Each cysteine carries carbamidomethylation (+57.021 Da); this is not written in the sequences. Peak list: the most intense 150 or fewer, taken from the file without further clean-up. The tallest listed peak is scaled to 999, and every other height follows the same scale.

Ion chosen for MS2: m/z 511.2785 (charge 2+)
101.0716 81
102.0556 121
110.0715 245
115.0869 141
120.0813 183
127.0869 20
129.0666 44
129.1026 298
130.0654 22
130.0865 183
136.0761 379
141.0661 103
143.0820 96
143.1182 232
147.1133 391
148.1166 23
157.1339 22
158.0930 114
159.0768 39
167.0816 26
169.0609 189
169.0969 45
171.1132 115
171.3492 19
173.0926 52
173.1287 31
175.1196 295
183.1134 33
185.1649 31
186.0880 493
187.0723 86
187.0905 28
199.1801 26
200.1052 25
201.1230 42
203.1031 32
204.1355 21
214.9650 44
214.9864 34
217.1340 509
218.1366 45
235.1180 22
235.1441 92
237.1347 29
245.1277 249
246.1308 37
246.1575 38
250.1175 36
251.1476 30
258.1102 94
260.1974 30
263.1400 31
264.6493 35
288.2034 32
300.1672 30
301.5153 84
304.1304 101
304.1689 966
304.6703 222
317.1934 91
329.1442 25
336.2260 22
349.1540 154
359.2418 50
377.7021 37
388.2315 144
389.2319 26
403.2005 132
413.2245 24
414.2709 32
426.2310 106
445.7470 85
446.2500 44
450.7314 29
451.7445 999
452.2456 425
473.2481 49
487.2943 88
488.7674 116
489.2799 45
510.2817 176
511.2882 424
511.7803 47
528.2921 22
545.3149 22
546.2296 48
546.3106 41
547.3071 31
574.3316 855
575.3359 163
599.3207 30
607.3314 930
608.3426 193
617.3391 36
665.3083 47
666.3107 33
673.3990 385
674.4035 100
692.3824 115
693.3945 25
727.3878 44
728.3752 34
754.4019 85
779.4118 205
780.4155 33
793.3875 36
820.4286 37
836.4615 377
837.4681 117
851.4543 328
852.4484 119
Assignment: ANYVSQALR
Est. probability: 0.90
Mods: none; Calculated monoisotopic mass: 1020.5352 Da; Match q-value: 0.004; Species: Gallus gallus; Order not fixed by the main ion series: A1-N2
Fragment ions: imm. Q 101.07, imm. Y 136.08, a2 158.09, b2-NH3 169.06, y1 175.12, b2 186.09, b2 isotope 187.09, y2 288.20, b3 349.15, y3 359.24, y4 487.29, y5 574.33, y5 isotope 575.34, y6 673.40, y6 isotope 674.40, y7 836.46, y7 isotope 837.47

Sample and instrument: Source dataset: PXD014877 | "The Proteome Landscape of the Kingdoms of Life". Sample details: organism: Gallus gallus; fraction: high-pH fraction 7. Proteins were subjected to digestion with trypsin. Mass spectrometer: Q Exactive. Fragmentation method: HCD.